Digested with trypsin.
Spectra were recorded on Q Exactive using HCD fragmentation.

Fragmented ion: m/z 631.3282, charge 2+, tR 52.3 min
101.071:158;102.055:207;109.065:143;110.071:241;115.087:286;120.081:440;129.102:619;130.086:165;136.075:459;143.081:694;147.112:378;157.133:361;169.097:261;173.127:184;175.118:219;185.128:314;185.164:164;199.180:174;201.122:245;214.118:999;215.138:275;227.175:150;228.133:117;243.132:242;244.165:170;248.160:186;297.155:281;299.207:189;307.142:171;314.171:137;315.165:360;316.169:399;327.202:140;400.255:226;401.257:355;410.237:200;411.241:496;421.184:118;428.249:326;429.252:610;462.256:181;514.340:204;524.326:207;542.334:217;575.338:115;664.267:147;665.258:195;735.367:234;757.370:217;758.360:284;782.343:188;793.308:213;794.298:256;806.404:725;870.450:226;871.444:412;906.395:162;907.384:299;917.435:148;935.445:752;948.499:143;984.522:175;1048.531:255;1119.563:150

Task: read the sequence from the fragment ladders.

The precursor is at m/z 631.3282, its charge is 2+, and its neutral mass is 1260.642 Da.

y series, read from the C-terminus, beginning at water plus a proton (19.018):
y1 147.112: +128.094 = K
y2 248.160: +101.048 = T
y4 462.256: +214.096 = a gap that may be D + V (this step gives no order)
y5 575.338: +113.082 = L/I
y6 735.367: +160.029 = C(+57.02)
y7 806.404: +71.037 = A
y8 935.445: +129.041 = E
y9 1048.531: +113.086 = L/I
y10 1119.563: +71.032 = A
End of the y ladder to MH+: 142.09 = a gap consistent with A + A

b ladder as read from the N-terminus, with a proton (1.007) as the base:
b2 143.081: +142.074 = a gap consistent with A + A
b3 214.118: +71.037 = A
b4 327.202: +113.084 = L/I

Partial sequence: {142.074}ALEAC[+57.0215]L{214.096}TK. Each L may be isoleucine.

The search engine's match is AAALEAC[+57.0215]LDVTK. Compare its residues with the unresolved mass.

- AA: calculated 142.074, observed 142.074
- DV: calculated 214.095, observed 214.096
The whole peptide comes to 1260.638 Da, against 1260.642 measured.

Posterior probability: 99%
Assigned peaks: 147.112 = y1; 248.160 = y2; 462.256 = y4; 575.338 = y5; 735.367 = y6; 806.404 = y7; 935.445 = y8; 1048.531 = y9; 1119.563 = y10; 143.081 = b2; 214.118 = b3; 327.202 = b4; 129.102 = y1-H2O; 130.086 = y1-NH3; 917.435 = y8-H2O; 115.087 = a2; 299.207 = a4; 314.171 = int(ALE); 102.055 = imm(E)